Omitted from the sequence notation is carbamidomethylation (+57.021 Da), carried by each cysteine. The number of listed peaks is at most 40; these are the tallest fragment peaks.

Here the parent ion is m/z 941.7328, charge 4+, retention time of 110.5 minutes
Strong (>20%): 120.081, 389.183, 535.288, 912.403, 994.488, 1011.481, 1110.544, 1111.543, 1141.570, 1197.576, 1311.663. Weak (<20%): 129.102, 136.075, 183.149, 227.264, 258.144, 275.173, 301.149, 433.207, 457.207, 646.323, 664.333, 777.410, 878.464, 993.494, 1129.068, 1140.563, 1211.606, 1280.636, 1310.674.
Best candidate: VSNLGCTILSLSVPDKDGNLGDVVLGFDTLEPYQK (probable)
Modifications: only the fixed ones; Formula: C166H267N41O56S; Precursor error: -0.1 ppm; Bonds covered: 10 of 34; Protein: Aldose 1-epimerase (LOC101253766, A0A3Q7FUJ4); Protein positions: 18-52; Measured neutral mass: 3762.902 Da
Interpreted peaks: 120.081 (F immonium), 129.102 (y1-H2O), 136.075 (Y immonium), 258.144 (y2-NH3), 275.173 (y2), 301.149 (b3), 389.183 (int PYQ), 433.207 (int LGFD), 535.288 (y4), 646.323 (y5-H2O), 664.333 (y5), 777.410 (y6), 878.464 (y7), 993.494 (y8), 1140.563 (y9), 1141.570 (y9 isotope), 1197.576 (y10), 1310.674 (y11)

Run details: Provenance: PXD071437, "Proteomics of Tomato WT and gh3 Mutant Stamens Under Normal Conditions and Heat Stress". Taxonomy: Solanum lycopersicum. Conditions of this sample: strain: Micro-Tom; material: stamens from 10 mm floral buds. The proteins were cleaved with trypsin. Instrument = Q Exactive.